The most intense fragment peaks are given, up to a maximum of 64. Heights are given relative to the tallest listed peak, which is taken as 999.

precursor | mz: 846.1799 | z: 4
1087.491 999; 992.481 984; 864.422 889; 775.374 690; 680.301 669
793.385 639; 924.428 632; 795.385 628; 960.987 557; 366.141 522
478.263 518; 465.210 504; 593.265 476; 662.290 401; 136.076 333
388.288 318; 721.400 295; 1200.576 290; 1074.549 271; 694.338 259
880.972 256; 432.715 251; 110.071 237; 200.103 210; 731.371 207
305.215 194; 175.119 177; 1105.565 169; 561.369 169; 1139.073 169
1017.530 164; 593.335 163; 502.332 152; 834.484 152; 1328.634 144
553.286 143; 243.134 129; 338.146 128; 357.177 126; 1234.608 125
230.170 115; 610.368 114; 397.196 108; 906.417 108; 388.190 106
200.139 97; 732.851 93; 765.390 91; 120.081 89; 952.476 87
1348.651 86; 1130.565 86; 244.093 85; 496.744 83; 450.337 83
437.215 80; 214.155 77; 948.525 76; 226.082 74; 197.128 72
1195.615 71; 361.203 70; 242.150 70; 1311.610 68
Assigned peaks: 110.071 = immonium H; 136.076 = immonium Y; 175.119 = y1+; 200.103 = AQ internal; 214.155 = QL-CO internal; 226.082 = EN-H2O internal; 242.150 = QL internal; 243.134 = LE internal; 244.093 = EN internal; 305.215 = cleaved tag; 338.146 = a3+; 357.177 = LEN internal; 366.141 = b3+; 388.190 = b7-H2O++; 397.196 = b7++; 432.715 = b8++; 437.215 = a4+; 465.210 = b4+; 478.263 = y4+; 496.744 = b9++; 553.286 = b10++; 561.369 = K[+304.2071]Q internal; 593.265 = b5+; 662.290 = b6-H2O+; 680.301 = b6+; 694.338 = y6+; 721.400 = C[+57.0215]K[+304.2071]Q internal; 731.371 = b13++; 765.390 = a7+; 775.374 = b7-H2O+; 793.385 = b7+; 795.385 = y7+; 834.484 = LC[+57.0215]K[+304.2071]Q internal; 864.422 = b8+; 880.972 = y12++; 906.417 = y8-H2O+; 924.428 = y8+; 952.476 = y13-NH3++; 960.987 = y13++; 992.481 = b9+; 1017.530 = y14++; 1074.549 = y15++; 1087.491 = y9+; 1105.565 = b10+; 1130.565 = y16-NH3++; 1139.073 = y16++; 1195.615 = y17++; 1200.576 = y10+; 1234.608 = b11+; 1311.610 = y11-NH3+; 1328.634 = y11+; 1348.651 = b12+
Candidates: {"[+42.0106]-ADHVQSLAQLENLC[+57.0215]K[+304.2071]QLYETTDTTTR": 0.99}
Molecular formula: C137[13C]7H234N38[15N]2O51S
Theoretical neutral mass: 3380.6843 Da
Backbone bonds with an ion: 20 of 25
Precursor neutral mass: 3380.690 Da
Order not shown by the fragments: A1-H3, T21-D22

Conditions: Species listed for the study: Acyrthosiphon pisum and Mus musculus. Enzyme: trypsin. Dissociation method: HCD.